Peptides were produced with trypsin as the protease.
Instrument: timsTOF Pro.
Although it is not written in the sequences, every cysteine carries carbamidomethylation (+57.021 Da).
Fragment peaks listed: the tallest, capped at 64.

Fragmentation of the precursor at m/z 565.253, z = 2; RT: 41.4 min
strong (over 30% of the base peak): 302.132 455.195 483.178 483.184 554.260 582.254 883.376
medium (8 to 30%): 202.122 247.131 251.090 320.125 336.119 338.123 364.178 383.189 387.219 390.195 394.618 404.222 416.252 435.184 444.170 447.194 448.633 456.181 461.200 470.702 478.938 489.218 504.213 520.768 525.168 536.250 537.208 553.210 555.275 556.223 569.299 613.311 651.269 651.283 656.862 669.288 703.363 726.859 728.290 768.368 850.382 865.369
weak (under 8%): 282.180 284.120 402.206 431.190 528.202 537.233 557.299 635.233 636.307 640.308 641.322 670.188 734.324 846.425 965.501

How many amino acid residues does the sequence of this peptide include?
It contains 10 residues.

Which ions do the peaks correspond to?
[(247.131, "y2"), (320.125, "b3"), (483.184, "b4"), (582.254, "b5"), (669.288, "b6"), (768.368, "b7"), (883.376, "b8"), (651.283, "b6-H2O"), (865.369, "b8-H2O"), (455.195, "a4"), (554.260, "a5"), (302.132, "internal SVD"), (336.119, "internal GDY")]

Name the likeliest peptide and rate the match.
FGDYVSVDLD
Certainty: high, 99%

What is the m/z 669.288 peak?
The peak at m/z 669.288 is the ion b6, which here means the first 6 residues (FGDYVS), charge 1+.

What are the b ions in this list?
b3, b4, b5, b6, b7 and b8.

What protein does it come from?
TonB-dependent receptor (CCNA_01859, A0A0H3C8C8), residues 617 to 626.